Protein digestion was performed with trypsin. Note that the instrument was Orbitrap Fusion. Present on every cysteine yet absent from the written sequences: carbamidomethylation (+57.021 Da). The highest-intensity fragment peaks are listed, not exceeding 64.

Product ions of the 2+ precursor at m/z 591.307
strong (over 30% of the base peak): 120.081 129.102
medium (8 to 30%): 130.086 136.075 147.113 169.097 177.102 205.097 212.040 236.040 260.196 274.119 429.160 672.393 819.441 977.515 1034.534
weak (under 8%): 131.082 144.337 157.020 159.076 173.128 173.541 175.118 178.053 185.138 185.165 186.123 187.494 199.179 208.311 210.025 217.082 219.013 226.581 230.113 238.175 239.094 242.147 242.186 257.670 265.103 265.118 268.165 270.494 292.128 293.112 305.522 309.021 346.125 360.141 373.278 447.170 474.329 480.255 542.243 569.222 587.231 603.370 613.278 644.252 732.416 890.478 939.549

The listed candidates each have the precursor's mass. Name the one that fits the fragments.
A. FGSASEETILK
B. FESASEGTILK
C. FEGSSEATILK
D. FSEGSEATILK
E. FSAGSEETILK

Best fit: A

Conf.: near certain, 99%
Assigned peaks:
immonium F	120.081
y1-18	129.102
y1-17	130.086
internal SA-28	131.082
y1	147.113
internal SA	159.076
a2	177.102
b2	205.097
internal SE	217.082
y2-18	242.186
y2	260.196
b3-18	274.119
b3	292.128
internal SEE	346.125
internal EET	360.141
y3	373.278
internal SEET	447.170
y4	474.329
y9-18^2	480.255
y5	603.370
y6	732.416
y7	819.441
y8	890.478
y9	977.515
y10	1034.534